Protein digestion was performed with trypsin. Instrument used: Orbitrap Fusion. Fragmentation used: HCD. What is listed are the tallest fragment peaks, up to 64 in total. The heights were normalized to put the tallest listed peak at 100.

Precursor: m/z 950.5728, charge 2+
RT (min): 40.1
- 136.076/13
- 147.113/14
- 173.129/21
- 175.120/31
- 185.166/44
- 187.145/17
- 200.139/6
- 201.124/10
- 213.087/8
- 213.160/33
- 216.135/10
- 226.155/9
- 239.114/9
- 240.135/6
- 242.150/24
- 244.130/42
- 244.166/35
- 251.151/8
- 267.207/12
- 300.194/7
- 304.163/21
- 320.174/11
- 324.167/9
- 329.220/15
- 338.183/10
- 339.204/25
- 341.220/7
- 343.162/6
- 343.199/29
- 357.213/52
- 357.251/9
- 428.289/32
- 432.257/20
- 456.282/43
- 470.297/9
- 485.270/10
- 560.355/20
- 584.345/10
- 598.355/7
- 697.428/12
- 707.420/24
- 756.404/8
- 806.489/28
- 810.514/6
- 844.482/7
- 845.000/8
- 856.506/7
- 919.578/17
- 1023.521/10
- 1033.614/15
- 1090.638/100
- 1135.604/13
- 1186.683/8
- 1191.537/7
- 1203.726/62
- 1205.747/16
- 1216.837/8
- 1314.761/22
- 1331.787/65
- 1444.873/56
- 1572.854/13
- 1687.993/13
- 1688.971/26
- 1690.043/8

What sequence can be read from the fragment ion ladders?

The precursor ion (m/z 950.5728, charge 2+) has a neutral mass of 1899.131 Da.

y series, C-terminal residue first, counted from water plus a proton (19.018):
y1 175.120: +156.102 = R
y2 304.163: +129.043 = E
y3 432.257: +128.094 = K
y4 560.355: +128.098 = K
y5 707.420: +147.065 = F
y6 806.489: +99.069 = V
y7 919.578: +113.089 = L/I
y8 1033.614: +114.036 = N
y9 1090.638: +57.024 = G
y10 1203.726: +113.088 = L/I
y11 1331.787: +128.061 = Q
y12 1444.873: +113.086 = L/I
y? 1687.993: +243.120 = a gap, perhaps D + K, or G + W, or R + S
End of the y ladder to MH+: 212.15 = a gap, perhaps L/I + V

b ladder (N-terminus first), start = proton (1.007):
b2 213.160: +212.153 = a gap, perhaps L/I + V
b3 300.194: +87.034 = S
b4 357.213: +57.019 = G
b5 456.282: +99.069 = V
b7 697.428: +241.146 = a gap, perhaps L/I + Q
b8 810.514: +113.086 = L/I

Putting the steps together: [gap 212.153]SGVLQLGNLVFKKER. This is not a full sequence. L = Leu or Ile.

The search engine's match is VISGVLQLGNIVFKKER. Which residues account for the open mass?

212.153 = VI (calculated 212.152)
Its calculated mass is 1899.131 Da, and the precursor gives 1899.131.

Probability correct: 99%
Peak labels:
mz,ion
173.129,int(IS-CO)
175.120,y_1
185.166,a_2
201.124,int(IS)
213.160,b_2
242.150,int(LQ)
244.130,int(SGV)
300.194,b_3
304.163,y_2
329.220,a_4
339.204,b_4-H2O
341.220,int(VLQ)
357.213,b_4
428.289,a_5
432.257,y_3
456.282,b_5
560.355,y_4
697.428,b_7
707.420,y_5
806.489,y_6
810.514,b_8
919.578,y_7
1033.614,y_8
1090.638,y_9
1186.683,y_10-NH3
1203.726,y_10
1314.761,y_11-NH3
1331.787,y_11
1444.873,y_12
1687.993,y_15